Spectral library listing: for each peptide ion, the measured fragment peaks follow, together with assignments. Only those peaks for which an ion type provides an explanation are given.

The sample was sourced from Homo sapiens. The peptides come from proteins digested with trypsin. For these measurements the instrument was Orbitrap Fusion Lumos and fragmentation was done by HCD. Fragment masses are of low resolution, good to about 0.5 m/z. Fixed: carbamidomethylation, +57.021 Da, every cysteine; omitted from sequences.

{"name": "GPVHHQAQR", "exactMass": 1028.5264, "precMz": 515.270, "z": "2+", "mz": [639.34,388.69,776.39,502.31,391.23,155.06,175.09,875.43,486.77,640.28,506.29,374.23,777.36,438.22,127.09,528.25,485.23,656.33,500.29,226.14,236.17,110.14,855.39,303.16,876.46,254.08,622.26,727.36,529.19,503.21,286.18,392.23,510.31], "intensity": [100.0,82.4,52.9,35.5,26.4,20.2,19.5,18.2,15.7,15.2,15.0,14.0,13.2,10.4,9.9,9.7,9.4,9.1,8.4,7.5,6.5,6.1,5.8,5.6,4.8,4.8,4.7,4.0,3.9,3.7,3.1,2.7,2.7], "ann": ["y5","y6 2+","y6","y4","b4","b2","y1","y7","y8 2+","y5 isotope","prec-H2O 2+","y3","y6 isotope","y7 2+","a2","b5","y4-NH3","b6","a5","a3","b3-H2O","imm. H","b8","y2","y7 isotope","b3","y5-NH3","b7","b5 isotope","y4 isotope","y2-NH3","b4 isotope","b5-H2O"]}
P(correct): 0.99

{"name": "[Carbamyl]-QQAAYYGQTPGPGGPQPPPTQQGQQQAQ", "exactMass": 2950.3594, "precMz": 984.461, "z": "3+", "mz": [1307.62,442.24,1308.63,371.22,605.34,978.67,300.16,1210.61,1290.66,1054.46,443.28,218.14,425.20,172.05,147.03,354.18,606.29,1211.58,1055.52,283.09,328.20,1291.60,1190.51,1113.53,346.22], "intensity": [100.0,78.6,63.7,56.5,42.6,29.1,27.8,26.7,20.9,20.3,18.5,18.5,16.9,16.8,16.3,15.4,15.0,12.6,12.5,11.8,11.2,10.8,10.2,9.9,9.8], "ann": ["y12","b4","y12 isotope","b3","b5","prec-H2O 3+","b2","y11","y12-NH3","b9","b4 isotope","y2","b4-NH3","b1","y1","b3-NH3","b5 isotope","y11 isotope","b9 isotope","b2-NH3","y3-H2O","y12-NH3 isotope","b11-H2O","y10","y3"]}
P(correct): 0.90

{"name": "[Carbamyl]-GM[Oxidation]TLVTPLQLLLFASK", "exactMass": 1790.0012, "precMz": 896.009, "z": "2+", "mz": [1230.76,1329.80,1129.71,444.23,331.11,349.12,462.24,1231.72,1330.82,1130.67,561.33,248.10,565.38,305.15,678.46,452.29,662.37,234.15,1442.91,791.54,288.14,321.15,1443.91,543.26,566.34,919.57,463.22,644.31,1096.64,147.09,1032.58,1113.58,679.43,350.14,562.33], "intensity": [100.0,74.4,65.1,57.9,48.9,41.5,37.1,30.8,25.5,19.6,16.4,15.5,14.1,12.8,9.8,9.4,7.8,5.0,4.9,4.9,4.6,4.5,4.5,3.9,3.6,3.6,3.6,3.5,3.1,2.8,2.7,2.5,2.4,2.3,2.2], "ann": ["y11","y12","y10","b4-H2O","b3-H2O","b3","b4","y11 isotope","y12 isotope","y10 isotope","b5","b2","y5","y3","y6","y4","b6","y2","y13","y7","y3-NH3","a3","y13 isotope","b5-H2O","y5 isotope","y8","b4 isotope","b6-H2O","b10-NH3","y1","y9","b10","y6 isotope","b3 isotope","b5 isotope"]}
P(correct): 0.90